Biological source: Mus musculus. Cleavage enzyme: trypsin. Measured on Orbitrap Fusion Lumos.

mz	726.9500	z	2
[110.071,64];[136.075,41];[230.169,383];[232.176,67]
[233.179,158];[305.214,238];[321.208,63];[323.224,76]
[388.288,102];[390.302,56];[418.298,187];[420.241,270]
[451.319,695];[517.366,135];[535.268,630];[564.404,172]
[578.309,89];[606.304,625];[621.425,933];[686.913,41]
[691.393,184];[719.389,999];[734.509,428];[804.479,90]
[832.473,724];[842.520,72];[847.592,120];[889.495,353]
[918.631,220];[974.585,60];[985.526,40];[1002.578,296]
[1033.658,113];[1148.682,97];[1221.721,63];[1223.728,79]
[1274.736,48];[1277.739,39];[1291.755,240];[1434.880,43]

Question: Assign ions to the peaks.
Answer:
- b4, 719.389
- y3, 621.425
- b5, 832.473
- y1, 451.319
- b2, 535.268
- b3, 606.304
- y4, 734.509
- b6, 889.495
- b7, 1002.578
- b1, 420.241
- whole tag, 305.214
- y6, 918.631
- a4, 691.393
- y2, 564.404
- y5, 847.592
- y7, 1033.658
- a5, 804.479
- a3, 578.309
- a7, 974.585

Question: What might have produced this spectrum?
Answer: (tmtpro)-DDALIGLK(tmtpro), secure

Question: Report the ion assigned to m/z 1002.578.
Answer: For m/z 1002.578, the assignment is b7: the first 7 residues (DDALIGL), charge 1+.

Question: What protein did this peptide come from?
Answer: 4-hydroxybenzoate polyprenyltransferase, mitochondrial (Coq2, Q66JT7), residues 258 to 265.

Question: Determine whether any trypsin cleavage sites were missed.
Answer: Count: 0.